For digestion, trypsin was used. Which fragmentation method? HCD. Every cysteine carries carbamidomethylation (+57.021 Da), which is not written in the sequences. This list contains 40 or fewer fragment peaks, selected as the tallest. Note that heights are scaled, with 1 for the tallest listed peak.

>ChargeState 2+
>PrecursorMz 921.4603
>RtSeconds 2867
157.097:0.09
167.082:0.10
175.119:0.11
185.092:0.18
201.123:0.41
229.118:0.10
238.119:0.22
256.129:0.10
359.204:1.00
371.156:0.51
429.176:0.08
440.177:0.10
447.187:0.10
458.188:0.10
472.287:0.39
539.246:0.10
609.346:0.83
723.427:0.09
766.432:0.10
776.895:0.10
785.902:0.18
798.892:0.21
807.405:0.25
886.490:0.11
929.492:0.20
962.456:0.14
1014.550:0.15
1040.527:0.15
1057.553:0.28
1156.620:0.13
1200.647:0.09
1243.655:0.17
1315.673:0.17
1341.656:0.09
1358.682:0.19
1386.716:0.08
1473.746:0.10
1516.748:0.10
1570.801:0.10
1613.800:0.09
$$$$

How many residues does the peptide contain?
16 residues long.

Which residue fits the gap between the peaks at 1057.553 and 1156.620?
The match is valine (V): gap 99.067, residue mass 99.068.

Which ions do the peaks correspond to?
175.119,y1 +R
359.204,y3 +PS
472.287,y4 +L
609.346,y5 +H
766.432,y6 +R(cit)
929.492,y7 +Y
1057.553,y8 +Q
1156.620,y9 +V
1243.655,y10 +S
1358.682,y11 +D
1516.748,y13 +SA
1613.800,y14 +P
807.405,y14(2+)
229.118,b2 +DL
1040.527,y8-NH3
1341.656,y11-NH3
798.892,y14-NH3(2+)
201.123,a2
157.097,PS-CO internal
167.082,PS-H2O internal
185.092,PS internal
238.119,PSA-H2O internal
256.129,PSA internal
371.156,PSAD internal
458.188,PSADS internal

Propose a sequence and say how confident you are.
DLPSADSVQYR(cit)HLPSR (almost certain)

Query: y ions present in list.
y1, y3, y4, y5, y6, y7, y8, y9, y10, y11, y13 and y14.

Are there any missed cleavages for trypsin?
No missed cleavages.